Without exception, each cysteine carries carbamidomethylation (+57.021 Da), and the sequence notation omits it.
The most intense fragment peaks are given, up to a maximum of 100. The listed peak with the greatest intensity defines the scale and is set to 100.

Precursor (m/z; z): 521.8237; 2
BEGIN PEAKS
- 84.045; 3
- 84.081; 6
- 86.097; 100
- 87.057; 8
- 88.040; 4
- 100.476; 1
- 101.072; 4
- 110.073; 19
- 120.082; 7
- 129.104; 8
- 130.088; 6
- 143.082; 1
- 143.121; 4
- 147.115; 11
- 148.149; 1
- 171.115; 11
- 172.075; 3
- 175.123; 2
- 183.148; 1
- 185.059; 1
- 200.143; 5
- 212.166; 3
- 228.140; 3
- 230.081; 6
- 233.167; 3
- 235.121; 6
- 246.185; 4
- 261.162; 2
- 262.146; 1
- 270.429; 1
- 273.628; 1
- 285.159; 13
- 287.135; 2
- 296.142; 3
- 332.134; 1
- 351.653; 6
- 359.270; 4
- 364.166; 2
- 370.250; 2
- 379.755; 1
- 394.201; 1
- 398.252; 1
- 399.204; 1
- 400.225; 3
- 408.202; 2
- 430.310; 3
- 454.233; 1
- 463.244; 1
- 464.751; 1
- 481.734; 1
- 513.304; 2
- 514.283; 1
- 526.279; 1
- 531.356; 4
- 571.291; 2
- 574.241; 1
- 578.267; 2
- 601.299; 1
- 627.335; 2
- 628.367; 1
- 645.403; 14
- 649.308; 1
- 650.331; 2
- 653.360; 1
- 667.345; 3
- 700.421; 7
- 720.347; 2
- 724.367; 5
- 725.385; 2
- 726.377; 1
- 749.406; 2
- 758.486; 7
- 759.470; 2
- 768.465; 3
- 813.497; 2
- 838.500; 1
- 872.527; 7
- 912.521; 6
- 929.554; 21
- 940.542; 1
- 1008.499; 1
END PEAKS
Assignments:
147.115 → y1 +K
246.185 → y2 +V
359.270 → y3 +L
430.310 → y4 +A
531.356 → y5 +T
645.403 → y6 +N
758.486 → y7 +L
872.527 → y8 +N
929.554 → y9 +G
171.115 → b2 +IG
285.159 → b3 +N
129.104 → y1-H2O
130.088 → y1-NH3
628.367 → y6-NH3
912.521 → y9-NH3
667.345 → b7-NH3
143.121 → a2
513.304 → prec-NH3^2
172.075 → GN internal
399.204 → GNLN internal
400.225 → LNTA internal
84.081 → immonium K-NH3
86.097 → immonium L/I
87.057 → immonium N
Proposed peptides:
1. IGNLNTALVK 65%
2. IGNLNTAIVK 35%
The I/L forms fit the peaks equally well.
Observed mass: 1041.633 Da

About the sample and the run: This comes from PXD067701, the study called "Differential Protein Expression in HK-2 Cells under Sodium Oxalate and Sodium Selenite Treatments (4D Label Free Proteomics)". Species of origin: Homo sapiens. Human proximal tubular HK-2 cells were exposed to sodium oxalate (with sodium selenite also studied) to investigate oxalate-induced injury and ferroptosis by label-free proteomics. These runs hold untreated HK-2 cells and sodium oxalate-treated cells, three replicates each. Sample details: strain: HK-2; material: cells. Enzyme: trypsin. Instrument: Q Exactive (fragmentation by HCD).